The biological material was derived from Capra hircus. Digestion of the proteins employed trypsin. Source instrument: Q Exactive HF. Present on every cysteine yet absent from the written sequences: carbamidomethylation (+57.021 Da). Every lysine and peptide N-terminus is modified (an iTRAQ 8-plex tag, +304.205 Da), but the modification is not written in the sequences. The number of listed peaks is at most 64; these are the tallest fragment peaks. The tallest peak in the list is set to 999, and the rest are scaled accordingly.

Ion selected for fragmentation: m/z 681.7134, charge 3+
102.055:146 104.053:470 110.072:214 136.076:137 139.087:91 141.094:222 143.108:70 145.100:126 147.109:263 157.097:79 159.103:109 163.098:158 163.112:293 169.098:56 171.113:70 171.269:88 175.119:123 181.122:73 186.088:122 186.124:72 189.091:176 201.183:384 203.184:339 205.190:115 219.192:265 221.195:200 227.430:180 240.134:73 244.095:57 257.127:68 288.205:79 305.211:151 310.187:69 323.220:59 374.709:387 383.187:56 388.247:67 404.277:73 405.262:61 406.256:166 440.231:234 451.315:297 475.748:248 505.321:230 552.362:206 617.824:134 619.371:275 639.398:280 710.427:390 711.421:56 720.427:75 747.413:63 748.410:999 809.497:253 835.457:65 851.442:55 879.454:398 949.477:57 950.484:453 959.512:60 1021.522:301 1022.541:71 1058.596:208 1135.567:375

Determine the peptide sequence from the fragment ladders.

The neutral mass of the precursor (m/z 681.7134, 3+) is 2042.118 Da.

y-ion series, C-terminus onward, starting at 19.018 (water plus a proton):
y1 451.315: +432.297 = K(+304.21)
y2 552.362: +101.047 = T
y3 639.398: +87.036 = S
y4 710.427: +71.029 = A
y5 809.497: +99.070 = V
MH+ minus the last y ion: 1233.63 = an unread stretch

Series: b; read from: N-terminus; start: a proton (1.007):
b1 406.256: +405.249 = T with the terminal +304.21
b2 505.321: +99.065 = V
b3 619.371: +114.050 = N
b4 748.410: +129.039 = E
b5 879.454: +131.044 = M
b6 950.484: +71.030 = A
b7 1021.522: +71.038 = A
b8 1135.567: +114.045 = N

b 1135.567 plus y 809.497 differs from the neutral mass plus two protons by 99.07 = V

Answer: the peptide is TVNEMAANVVASTK, with calculated mass 2042.129 Da.

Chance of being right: 99%
Peak annotations:
  102.055 imm. E
  104.053 imm. M
  171.113 internal VA
  186.088 internal AN
  305.211 whole tag
  406.256 b1+
  451.315 y1+
  505.321 b2+
  552.362 y2+
  619.371 b3+
  639.398 y3+
  710.427 y4+
  748.410 b4+
  809.497 y5+
  879.454 b5+
  950.484 b6+
  1021.522 b7+
  1135.567 b8+